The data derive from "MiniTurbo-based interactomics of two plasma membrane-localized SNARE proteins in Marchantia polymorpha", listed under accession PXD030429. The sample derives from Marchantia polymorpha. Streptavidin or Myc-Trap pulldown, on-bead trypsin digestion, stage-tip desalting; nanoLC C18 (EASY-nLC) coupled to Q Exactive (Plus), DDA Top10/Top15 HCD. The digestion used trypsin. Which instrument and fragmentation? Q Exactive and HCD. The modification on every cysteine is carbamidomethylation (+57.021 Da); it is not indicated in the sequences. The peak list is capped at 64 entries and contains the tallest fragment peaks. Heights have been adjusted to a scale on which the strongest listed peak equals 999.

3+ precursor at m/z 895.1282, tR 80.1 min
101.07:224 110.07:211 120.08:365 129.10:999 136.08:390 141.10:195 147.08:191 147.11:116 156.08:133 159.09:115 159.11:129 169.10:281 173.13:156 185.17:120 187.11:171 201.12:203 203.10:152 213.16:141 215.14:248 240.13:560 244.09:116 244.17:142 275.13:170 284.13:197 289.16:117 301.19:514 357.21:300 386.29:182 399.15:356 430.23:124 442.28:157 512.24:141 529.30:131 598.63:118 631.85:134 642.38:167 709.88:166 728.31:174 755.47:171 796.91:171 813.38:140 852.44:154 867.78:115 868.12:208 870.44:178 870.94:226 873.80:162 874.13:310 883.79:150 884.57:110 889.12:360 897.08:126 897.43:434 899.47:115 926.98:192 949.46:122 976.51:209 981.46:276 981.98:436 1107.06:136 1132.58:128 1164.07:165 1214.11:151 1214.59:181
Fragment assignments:
- 101.07: immonium Q
- 120.08: immonium F
- 129.10: y1-H2O
- 136.08: immonium Y
- 147.11: y1
- 240.13: b2-H2O
- 244.17: y2
- 284.13: int(EGP)
- 301.19: y3
- 357.21: b3
- 430.23: y4
- 442.28: y8++
- 529.30: y5
- 631.85: y11++
- 642.38: y6
- 755.47: y7
- 796.91: y14++
- 813.38: b7-H2O
- 870.44: y15++
- 870.94: y15++ 13C
- 889.12: precursor-H2O+++
- 926.98: y16++
- 976.51: y17++
- 1107.06: y19++
- 1164.07: y20++
Best hit: EKVNNM[Oxidation]VLFDQSTYDKLLVEGPK
Match probability: 0.99
Precursor error: +2.0 ppm | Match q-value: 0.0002 | Precursor neutral mass: 2682.363 Da | Order not shown by the fragments: E1-V3, N5-M6, D10-S12, T13-D15